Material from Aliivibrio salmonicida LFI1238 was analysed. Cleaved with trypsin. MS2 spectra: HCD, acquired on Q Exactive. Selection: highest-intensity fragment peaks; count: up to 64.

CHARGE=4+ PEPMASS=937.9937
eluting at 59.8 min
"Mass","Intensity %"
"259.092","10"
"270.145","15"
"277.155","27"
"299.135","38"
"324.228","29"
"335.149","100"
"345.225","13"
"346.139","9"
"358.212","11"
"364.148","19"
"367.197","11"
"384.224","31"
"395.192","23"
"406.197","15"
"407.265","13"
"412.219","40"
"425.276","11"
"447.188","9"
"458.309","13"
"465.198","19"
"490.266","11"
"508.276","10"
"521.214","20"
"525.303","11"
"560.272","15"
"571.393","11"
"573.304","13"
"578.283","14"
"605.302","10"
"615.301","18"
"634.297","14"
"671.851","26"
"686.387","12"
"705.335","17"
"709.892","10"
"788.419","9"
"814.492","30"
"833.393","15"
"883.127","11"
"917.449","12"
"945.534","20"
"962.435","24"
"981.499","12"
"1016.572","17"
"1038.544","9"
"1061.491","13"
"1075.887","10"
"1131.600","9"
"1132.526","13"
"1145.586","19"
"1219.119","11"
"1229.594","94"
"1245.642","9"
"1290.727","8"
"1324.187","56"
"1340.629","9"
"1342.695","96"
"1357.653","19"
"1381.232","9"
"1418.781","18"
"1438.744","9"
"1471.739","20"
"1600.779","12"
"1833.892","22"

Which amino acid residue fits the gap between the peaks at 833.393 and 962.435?
Observed 129.042, residue mass 129.043, matched to glutamate (E).

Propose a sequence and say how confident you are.
SNPLLTFTDLPLFSQIKPEHIQPAVEQAIADC(cam)R [99%]

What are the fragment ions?
335.149 = y(2), 521.214 = y(4), 634.297 = y(5), 705.335 = y(6), 833.393 = y(7), 962.435 = y(8), 1229.594 = y(11), 615.301 = y(11)++, 1357.653 = y(12), 1833.892 = y(16), 917.449 = y(16)++, 981.499 = y(17)++, 1145.586 = y(20)++, 1219.119 = y(21)++, 1324.187 = y(23)++, 883.127 = y(23)+++, 299.135 = b(3), 412.219 = b(4), 525.303 = b(5), 1340.629 = y(12)-NH3, 395.192 = b(4)-NH3, 508.276 = b(5)-NH3, 1131.600 = b(20)-NH3++, 384.224 = a(4), 324.228 = PLL internal, 346.139 = FTD-H2O internal, 358.212 = PLF internal, 364.148 = FTD internal, 425.276 = PLLT internal, 465.198 = TFTD internal, 573.304 = PLFSQ internal, 605.302 = PEHIQ internal, 686.387 = PLFSQI internal

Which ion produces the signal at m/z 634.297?
For m/z 634.297, the assignment is y(5): the last 5 residues (IADCR), charge 1+.